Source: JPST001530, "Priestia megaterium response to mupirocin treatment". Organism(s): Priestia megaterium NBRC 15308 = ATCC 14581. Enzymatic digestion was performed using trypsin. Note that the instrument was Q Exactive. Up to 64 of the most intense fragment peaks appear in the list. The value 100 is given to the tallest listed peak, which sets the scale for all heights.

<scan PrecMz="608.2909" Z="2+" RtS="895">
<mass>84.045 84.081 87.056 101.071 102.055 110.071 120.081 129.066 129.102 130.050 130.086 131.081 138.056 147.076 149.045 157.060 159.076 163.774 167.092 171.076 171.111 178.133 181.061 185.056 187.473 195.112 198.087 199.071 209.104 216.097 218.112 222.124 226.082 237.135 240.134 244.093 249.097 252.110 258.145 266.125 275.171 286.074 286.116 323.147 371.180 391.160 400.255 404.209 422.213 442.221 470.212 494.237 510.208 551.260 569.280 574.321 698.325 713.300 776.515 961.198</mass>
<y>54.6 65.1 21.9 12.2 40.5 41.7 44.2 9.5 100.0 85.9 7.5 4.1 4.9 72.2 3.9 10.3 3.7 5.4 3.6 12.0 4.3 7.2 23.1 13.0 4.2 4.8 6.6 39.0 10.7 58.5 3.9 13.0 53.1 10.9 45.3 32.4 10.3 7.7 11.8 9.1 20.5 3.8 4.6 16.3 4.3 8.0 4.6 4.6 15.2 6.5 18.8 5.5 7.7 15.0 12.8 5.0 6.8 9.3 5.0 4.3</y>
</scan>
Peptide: NEFGGHAVEKQ (prob. 99%)
Modifications: none
Precursor mass error: -0.6 ppm
Explained intensity: 61%
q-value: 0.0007
Observed mass: 1214.567 Da
Fragment ions: 147.076 -> y1; 275.171 -> y2; 404.209 -> y3; 574.321 -> y5; 244.093 -> b2; 391.160 -> b3; 713.300 -> b7; 129.066 -> y1-H2O; 130.050 -> y1-NH3; 258.145 -> y2-NH3; 226.082 -> b2-H2O; 87.056 -> a1; 216.097 -> a2; 171.111 -> AV internal; 209.104 -> HA internal; 252.110 -> GGH internal; 266.125 -> GHA internal; 323.147 -> GGHA internal; 84.045 -> immonium E-H2O; 84.081 -> immonium K-NH3; 101.071 -> immonium Q; 102.055 -> immonium E; 110.071 -> immonium H; 120.081 -> immonium F